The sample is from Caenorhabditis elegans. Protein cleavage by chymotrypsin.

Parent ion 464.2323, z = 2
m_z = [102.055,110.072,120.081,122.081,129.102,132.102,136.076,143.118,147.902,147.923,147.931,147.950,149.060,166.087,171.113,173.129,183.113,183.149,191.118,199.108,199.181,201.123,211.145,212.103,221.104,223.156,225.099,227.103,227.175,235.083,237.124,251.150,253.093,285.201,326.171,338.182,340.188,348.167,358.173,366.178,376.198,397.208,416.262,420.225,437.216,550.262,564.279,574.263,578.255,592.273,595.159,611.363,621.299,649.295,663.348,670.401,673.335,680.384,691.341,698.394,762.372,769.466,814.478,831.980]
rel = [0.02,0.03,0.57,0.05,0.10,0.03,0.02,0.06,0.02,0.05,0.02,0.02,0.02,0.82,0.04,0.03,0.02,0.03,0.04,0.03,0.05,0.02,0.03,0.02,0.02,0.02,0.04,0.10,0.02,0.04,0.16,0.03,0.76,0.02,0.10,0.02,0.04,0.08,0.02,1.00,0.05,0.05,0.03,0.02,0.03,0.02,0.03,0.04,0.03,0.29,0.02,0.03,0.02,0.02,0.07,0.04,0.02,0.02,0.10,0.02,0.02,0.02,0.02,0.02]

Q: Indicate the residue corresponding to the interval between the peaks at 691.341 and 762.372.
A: The gap amounts to 71.031; the matching residue is alanine (A) at residue mass 71.037.

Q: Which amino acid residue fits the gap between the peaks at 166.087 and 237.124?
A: The interval measures 71.037 and matches alanine (A), residue mass 71.037.

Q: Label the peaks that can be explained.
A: 166.087 [y1 +F], 237.124 [y2 +A], 253.093 [b2 +DH], 366.178 [b3 +L], 592.273 [b5 +PE], 691.341 [b6 +V], 762.372 [b7 +A], 235.083 [b2-H2O], 348.167 [b3-H2O], 574.263 [b5-H2O], 673.335 [b6-H2O], 225.099 [a2], 338.182 [a3], 564.279 [a5], 663.348 [a6], 143.118 [internal VA-CO], 171.113 [internal VA], 183.149 [internal LP-CO], 199.108 [internal PE-CO], 211.145 [internal LP], 223.156 [internal HL-CO], 227.103 [internal PE], 251.150 [internal HL], 326.171 [internal PEV], 340.188 [internal LPE], 397.208 [internal PEVA], 102.055 [imm(E)], 110.072 [imm(H)], 120.081 [imm(F)]

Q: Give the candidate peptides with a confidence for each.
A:
1) DHLPEVAF [confident]

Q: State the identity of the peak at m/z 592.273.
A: Assignment for m/z 592.273: b5, i.e. the first 5 residues (DHLPE), charge 1+.

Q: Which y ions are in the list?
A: y1 and y2.

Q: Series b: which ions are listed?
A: b2, b3, b5, b6 and b7.

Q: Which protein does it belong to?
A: ATP synthase subunit beta, mitochondrial (atp-2, P46561), residues 509 to 516.